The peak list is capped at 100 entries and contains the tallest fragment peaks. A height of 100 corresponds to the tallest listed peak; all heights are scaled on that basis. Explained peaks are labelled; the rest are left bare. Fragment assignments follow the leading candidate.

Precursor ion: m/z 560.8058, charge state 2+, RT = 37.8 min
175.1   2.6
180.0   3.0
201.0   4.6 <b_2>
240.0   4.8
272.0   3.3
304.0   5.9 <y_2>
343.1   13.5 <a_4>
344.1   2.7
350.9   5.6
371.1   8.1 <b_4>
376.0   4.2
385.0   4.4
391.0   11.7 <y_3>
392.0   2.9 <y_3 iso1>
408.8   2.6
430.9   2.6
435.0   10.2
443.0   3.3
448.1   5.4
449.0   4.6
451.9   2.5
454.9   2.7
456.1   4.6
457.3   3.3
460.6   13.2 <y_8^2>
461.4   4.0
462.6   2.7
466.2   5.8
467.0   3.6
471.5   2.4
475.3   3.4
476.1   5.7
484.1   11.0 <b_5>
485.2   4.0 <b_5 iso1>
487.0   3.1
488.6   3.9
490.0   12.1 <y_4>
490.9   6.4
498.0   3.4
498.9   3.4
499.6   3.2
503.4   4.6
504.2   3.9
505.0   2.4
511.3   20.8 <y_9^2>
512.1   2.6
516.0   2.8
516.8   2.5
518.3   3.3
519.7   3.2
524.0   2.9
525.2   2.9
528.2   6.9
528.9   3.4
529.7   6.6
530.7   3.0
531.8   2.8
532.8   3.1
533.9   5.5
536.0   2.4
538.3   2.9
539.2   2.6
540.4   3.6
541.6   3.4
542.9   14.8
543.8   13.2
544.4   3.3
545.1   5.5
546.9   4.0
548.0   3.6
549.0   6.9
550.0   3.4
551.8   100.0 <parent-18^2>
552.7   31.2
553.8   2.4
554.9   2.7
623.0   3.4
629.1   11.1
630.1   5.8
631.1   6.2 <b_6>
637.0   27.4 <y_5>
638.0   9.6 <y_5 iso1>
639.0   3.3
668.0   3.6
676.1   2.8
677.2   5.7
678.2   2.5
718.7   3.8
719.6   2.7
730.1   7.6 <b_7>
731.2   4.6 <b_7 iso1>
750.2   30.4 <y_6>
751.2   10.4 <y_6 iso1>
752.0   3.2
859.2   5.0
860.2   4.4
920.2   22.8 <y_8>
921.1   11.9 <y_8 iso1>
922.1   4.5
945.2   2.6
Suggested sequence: VTGLIM[Oxidation]VSER
P(correct): 99%
Also possible: nothing close
PTMs: oxidation on M6
Calculated mass: 1119.5958 Da
Precursor error: +1.1 ppm
Neutral mass: 1119.597 Da

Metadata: Protein digestion was performed with trypsin. Fragmented by CID. MS2 resolution: low (0.5 m/z tolerance).